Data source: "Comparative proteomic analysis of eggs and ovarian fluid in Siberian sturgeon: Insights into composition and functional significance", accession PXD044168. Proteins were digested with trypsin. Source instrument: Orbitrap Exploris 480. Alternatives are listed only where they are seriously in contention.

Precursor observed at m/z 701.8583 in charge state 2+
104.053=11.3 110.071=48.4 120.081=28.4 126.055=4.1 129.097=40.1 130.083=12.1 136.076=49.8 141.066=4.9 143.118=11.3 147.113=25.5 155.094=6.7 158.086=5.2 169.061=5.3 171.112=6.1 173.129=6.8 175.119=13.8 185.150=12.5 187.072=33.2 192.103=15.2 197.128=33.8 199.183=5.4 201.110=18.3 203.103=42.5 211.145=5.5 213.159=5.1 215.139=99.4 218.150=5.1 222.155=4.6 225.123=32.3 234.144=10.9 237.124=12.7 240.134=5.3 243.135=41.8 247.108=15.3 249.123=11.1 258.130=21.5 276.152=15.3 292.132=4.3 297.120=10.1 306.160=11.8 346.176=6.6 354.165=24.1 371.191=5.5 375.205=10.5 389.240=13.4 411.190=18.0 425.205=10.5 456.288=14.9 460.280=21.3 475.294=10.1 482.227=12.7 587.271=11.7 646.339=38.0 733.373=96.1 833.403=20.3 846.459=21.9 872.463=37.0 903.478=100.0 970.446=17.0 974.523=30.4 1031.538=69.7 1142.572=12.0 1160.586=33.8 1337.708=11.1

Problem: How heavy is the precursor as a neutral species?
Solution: By the relation M = (m/z − 1.00728) × 2, M is 1401.702 Da.

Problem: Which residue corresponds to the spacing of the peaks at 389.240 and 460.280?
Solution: The residue matching the gap of 71.040 is alanine (A), residue mass 71.037.

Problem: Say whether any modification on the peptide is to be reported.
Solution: No modification to report.

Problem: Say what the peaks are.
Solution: y1 (147.113), y2 (276.152), y3 (389.240), y4 (460.280), y6 (646.339), y7 (733.373), y8 (846.459), y9 (903.478), y10 (974.523), y11 (1031.538), y12 (1160.586), b2 (243.135), y12-H2O (1142.572), b2-H2O (225.123), b3-H2O (354.165), b4-H2O (411.190), b5-H2O (482.227), a2 (215.139), int. GL-CO (143.118), int. EG-H2O (169.061), int. GL (171.112), int. EG (187.072), int. LEGA (371.191)

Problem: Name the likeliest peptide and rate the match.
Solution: ELEGAGLSGEALEK (very high, 99%)

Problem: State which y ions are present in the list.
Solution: y1, y2, y3, y4, y6, y7, y8, y9, y10, y11 and y12.

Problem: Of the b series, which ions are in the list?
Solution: b2.

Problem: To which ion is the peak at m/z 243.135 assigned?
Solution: For m/z 243.135, the assignment is b2: the first 2 residues (EL), charge 1+.

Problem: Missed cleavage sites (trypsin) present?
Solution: Missed sites: 0.